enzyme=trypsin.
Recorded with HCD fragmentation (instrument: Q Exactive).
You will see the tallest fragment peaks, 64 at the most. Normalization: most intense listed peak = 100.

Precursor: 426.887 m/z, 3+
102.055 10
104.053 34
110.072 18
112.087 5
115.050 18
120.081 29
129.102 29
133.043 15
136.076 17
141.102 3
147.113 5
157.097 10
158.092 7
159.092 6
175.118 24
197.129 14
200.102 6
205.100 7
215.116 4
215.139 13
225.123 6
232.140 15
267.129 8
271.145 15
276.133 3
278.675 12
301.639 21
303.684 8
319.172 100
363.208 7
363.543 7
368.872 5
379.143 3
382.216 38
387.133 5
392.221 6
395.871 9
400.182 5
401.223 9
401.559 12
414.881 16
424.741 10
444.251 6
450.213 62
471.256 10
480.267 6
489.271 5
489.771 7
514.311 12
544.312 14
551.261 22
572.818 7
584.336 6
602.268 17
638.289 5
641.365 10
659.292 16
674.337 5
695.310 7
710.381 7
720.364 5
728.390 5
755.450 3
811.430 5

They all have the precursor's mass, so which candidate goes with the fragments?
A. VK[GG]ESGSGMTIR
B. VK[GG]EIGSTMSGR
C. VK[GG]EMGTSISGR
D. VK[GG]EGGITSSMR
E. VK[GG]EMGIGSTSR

The answer is B, VK[GG]EIGSTMSGR. Match counts for b and y ions: 2 for A, 12 for B, 4 for C, 2 for D and 2 for E.

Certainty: confident, 99%
Annotation:
- 175.118: y1
- 232.140: y2
- 319.172: y3
- 450.213: y4
- 551.261: y5
- 276.133: y5^2
- 638.289: y6
- 695.310: y7
- 471.256: b3
- 584.336: b4
- 641.365: b5
- 728.390: b6
- 158.092: y1-NH3
- 215.116: y2-NH3
- 267.129: y5-H2O^2
- 710.381: b6-H2O
- 811.430: b7-H2O
- 102.055: imm E
- 104.053: imm M
- 112.087: imm R-NH3